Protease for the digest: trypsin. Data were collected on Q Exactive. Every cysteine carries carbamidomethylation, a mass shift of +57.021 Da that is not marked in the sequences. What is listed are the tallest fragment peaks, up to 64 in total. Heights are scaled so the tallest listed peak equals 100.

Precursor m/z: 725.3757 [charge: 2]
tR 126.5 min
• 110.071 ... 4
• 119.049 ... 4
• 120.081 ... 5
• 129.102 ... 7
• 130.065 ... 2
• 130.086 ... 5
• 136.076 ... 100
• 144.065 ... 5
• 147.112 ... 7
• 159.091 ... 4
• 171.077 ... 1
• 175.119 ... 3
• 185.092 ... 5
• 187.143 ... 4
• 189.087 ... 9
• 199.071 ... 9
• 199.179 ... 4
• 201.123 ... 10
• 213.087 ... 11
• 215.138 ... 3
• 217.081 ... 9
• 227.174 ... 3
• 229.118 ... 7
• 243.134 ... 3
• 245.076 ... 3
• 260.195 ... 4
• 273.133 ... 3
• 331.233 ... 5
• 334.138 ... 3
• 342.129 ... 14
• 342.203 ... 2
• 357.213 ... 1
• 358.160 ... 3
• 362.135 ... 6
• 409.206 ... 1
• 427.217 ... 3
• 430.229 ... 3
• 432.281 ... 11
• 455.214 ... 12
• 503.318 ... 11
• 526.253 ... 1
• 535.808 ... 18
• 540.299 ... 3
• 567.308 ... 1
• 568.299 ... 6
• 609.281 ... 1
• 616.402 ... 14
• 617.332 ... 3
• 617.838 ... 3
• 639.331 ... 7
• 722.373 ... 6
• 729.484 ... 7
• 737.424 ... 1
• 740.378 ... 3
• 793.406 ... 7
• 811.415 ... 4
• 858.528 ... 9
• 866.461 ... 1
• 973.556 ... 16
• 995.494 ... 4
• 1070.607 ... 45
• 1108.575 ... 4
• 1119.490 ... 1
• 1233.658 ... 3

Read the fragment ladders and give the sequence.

Precursor (2+) at m/z 725.3757: neutral mass 1448.737 Da.

y ions: C-terminus first, starting mass water plus a proton (19.018):
y1 147.112: +128.094 = K
y2 260.195: +113.083 = L/I
y3 331.233: +71.038 = A
y4 432.281: +101.048 = T
y5 503.318: +71.037 = A
y6 616.402: +113.084 = L/I
y7 729.484: +113.082 = L/I
y8 858.528: +129.044 = E
y9 973.556: +115.028 = D
y10 1070.607: +97.051 = P
Step from the last y ion to MH+: 379.14 = a gap that this step does not resolve

From these steps alone: [gap 379.14]PDELLATALK. Each L may be isoleucine.

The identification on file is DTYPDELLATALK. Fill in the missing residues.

379.14 Da is DTY, whose residues add up to 379.138.
Whole peptide: calculated 1448.740 Da, measured 1448.737.

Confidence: high, 99%
Interpreted peaks: 147.11 is y(1); 260.20 is y(2); 331.23 is y(3); 432.28 is y(4); 503.32 is y(5); 616.40 is y(6); 729.48 is y(7); 858.53 is y(8); 973.56 is y(9); 1070.61 is y(10); 535.81 is y(10)++; 617.33 is y(11)++; 217.08 is b(2); 129.10 is y(1)-H2O; 130.09 is y(1)-NH3; 199.07 is b(2)-H2O; 362.14 is b(3)-H2O; 189.09 is a(2); 185.09 is PD-CO internal; 199.18 is LL-CO internal; 213.09 is PD internal; 215.14 is EL-CO internal; 227.17 is LL internal; 243.13 is EL internal; 245.08 is DE internal; 342.13 is PDE internal; 357.21 is LATA internal; 358.16 is DEL internal; 455.21 is PDEL internal; 568.30 is PDELL internal; 639.33 is PDELLA internal; 136.08 is imm. Y; 617.84 is y(11)++ M+1